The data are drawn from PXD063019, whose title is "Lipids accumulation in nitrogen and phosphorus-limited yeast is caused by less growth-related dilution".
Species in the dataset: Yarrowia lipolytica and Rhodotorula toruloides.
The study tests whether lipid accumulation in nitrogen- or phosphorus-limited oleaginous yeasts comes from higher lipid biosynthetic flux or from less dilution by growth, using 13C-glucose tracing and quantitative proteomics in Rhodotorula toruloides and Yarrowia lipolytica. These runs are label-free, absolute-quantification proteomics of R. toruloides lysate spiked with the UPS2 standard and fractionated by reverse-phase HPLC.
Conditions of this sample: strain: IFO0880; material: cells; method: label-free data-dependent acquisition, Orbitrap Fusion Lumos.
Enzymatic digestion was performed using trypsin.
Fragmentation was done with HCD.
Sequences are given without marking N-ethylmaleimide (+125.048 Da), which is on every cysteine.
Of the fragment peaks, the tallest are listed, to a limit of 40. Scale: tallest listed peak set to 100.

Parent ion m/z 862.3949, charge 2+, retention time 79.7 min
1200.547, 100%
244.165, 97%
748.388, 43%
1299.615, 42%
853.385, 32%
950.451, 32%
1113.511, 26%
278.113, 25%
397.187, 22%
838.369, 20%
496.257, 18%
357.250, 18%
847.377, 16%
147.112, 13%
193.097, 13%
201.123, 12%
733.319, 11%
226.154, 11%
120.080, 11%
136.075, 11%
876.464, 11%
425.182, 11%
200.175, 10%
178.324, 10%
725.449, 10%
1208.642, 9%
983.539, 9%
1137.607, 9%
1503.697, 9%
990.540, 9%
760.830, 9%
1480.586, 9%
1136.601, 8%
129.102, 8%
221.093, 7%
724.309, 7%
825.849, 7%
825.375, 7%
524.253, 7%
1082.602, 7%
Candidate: GYGFVSYSDPEDFLK
Confidence: secure
Modifications: none | Theoretical neutral mass: 1722.7777 Da | Intensity explained: 59% | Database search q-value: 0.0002 | Residues whose order the peaks leave open: G1-Y2, S8-D9, P10-L14
What each peak is: 120.080 -> imm. F; 129.102 -> y1-H2O; 136.075 -> imm. Y; 147.112 -> y1; 193.097 -> a2; 221.093 -> b2; 278.113 -> b3; 397.187 -> a4; 425.182 -> b4; 496.257 -> a5; 524.253 -> b5; 748.388 -> y6; 825.375 -> y14-NH3²⁺; 853.385 -> p-H2O²⁺; 950.451 -> y8; 1113.511 -> y9; 1200.547 -> y10; 1299.615 -> y11; 1503.697 -> y13